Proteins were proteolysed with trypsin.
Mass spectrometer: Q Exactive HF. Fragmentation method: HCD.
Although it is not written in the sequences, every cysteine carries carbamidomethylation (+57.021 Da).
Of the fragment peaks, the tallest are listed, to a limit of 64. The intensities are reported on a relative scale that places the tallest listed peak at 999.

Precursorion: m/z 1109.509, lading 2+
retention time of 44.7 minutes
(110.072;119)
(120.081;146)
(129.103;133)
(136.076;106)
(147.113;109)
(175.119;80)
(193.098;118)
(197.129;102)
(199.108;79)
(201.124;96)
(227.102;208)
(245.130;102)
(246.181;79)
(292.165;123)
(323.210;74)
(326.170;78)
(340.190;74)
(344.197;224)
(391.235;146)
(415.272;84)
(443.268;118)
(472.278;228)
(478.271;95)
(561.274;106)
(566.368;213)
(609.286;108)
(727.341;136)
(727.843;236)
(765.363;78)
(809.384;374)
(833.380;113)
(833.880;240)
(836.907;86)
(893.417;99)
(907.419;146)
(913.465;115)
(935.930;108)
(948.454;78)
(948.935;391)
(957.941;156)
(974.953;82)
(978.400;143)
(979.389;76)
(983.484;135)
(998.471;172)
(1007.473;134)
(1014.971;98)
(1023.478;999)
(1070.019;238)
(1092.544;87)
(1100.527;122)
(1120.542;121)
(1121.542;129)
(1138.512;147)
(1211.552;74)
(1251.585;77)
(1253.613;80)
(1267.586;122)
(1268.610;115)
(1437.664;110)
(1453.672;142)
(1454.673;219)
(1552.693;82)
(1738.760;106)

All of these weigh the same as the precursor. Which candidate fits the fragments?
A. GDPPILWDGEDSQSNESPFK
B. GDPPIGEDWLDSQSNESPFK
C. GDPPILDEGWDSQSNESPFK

B, GDPPIGEDWLDSQSNESPFK.

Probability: 90%
Peaks accounted for:
mz,ion
120.08,F immonium
129.10,y1-H2O+
147.11,y1+
391.24,y3+
478.27,y4+
609.29,PPIGED internal
974.95,y17++
1014.97,y18-NH3++
1023.48,y9+
1138.51,y10+
1251.59,y11+
1437.66,y12+
1552.69,y13+
1738.76,y15+